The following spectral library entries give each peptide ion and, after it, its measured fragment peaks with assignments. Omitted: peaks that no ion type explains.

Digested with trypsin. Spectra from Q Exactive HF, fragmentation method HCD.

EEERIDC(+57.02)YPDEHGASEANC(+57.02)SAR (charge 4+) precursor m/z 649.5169
213.085(141) (internal PD)
241.081(118) (b2-H2O)
246.156(144) (y2)
333.186(470) (y3)
476.193(127) (y4-NH3)
479.187(150) (internal PDEH)
493.217(674) (y4)
526.224(353) (b4-H2O)
571.734(129) (y11-NH3²⁺)
580.248(293) (y11²⁺)
590.231(168) (y5-NH3)
607.256(750) (y5)
636.260(139) (y12-NH3²⁺)
639.301(197) (b5-H2O)
644.768(124) (y12²⁺)
661.266(123) (y6-NH3)
678.294(254) (y6)
702.272(120) (y13²⁺)
702.776(158) (y13²⁺+i)
741.800(264) (y14-H2O²⁺)
742.297(551) (y14-NH3²⁺)
750.809(999) (y14²⁺)
754.334(797) (b6-H2O)
772.345(240) (b6)
806.818(123) (b13-H2O²⁺)
807.325(180) (y7)
823.347(547) (y15-H2O²⁺)
842.341(160) (b14-H2O²⁺)
851.337(125) (b14²⁺)
877.347(169) (y8-NH3)
886.351(280) (b15-NH3²⁺)
894.360(322) (y8)
914.363(896) (b7-H2O)
932.385(354) (b7)
950.367(238) (b16-H2O²⁺)
950.879(350) (b16-NH3²⁺)
965.405(135) (y9)
985.884(156) (b17-H2O²⁺)
986.386(210) (b17-NH3²⁺)
1005.401(134) (y10-NH3)
1022.427(654) (y10)
1077.420(223) (b8-H2O)
1289.521(115) (b10-H2O)
Confidence in the match: 0.99